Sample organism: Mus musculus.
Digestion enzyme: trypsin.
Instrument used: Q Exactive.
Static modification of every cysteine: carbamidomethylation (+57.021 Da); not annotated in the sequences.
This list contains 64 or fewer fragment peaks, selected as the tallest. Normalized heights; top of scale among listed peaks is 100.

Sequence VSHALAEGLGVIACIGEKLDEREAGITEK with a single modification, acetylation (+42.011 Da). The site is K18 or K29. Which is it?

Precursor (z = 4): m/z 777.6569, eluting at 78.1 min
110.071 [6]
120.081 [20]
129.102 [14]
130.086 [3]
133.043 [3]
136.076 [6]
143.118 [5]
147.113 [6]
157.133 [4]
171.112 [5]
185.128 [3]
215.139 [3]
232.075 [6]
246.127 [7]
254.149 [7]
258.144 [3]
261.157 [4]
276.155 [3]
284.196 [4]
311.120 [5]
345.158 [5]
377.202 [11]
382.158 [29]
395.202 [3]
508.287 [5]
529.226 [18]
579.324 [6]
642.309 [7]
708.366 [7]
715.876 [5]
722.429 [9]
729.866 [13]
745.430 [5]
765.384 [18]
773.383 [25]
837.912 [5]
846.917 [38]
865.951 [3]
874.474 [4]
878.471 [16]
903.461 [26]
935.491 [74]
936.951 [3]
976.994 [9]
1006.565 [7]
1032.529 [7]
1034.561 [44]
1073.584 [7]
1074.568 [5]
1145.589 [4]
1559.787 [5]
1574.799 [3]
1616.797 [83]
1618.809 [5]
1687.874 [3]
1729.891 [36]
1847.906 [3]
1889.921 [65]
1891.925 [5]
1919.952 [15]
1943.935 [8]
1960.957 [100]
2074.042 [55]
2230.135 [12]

The modified residue is K18: VSHALAEGLGVIACIGEK(ac)LDEREAGITEK. Placement on K18 fits y1 at 147.113, y3 at 377.202 and y9 at 1032.529; placement on K29 does not.

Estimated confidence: 0.99
Fragment annotation: 147.113: y1, 276.155: y2, 377.202: y3, 1032.529: y9, 715.876: y12²⁺, 1559.787: y13, 1616.797: y14, 1729.891: y15, 1889.921: y16, 1960.957: y17, 2074.042: y18, 2230.135: y20, 395.202: b4, 508.287: b5, 579.324: b6, 708.366: b7, 765.384: b8, 878.471: b9, 935.491: b10, 1034.561: b11, 129.102: y1-H2O, 130.086: y1-NH3, 258.144: y2-H2O, 936.951: y16-NH3²⁺, 1943.935: y17-NH3, 1006.565: a11, 157.133: int(AL-CO), 171.112: int(GL), 185.128: int(AL), 215.139: int(IT), 232.075: int(AC), 284.196: int(K(ac)L), 345.158: int(IAC), 110.071: imm H, 133.043: imm C(cam), 143.118: imm K(ac)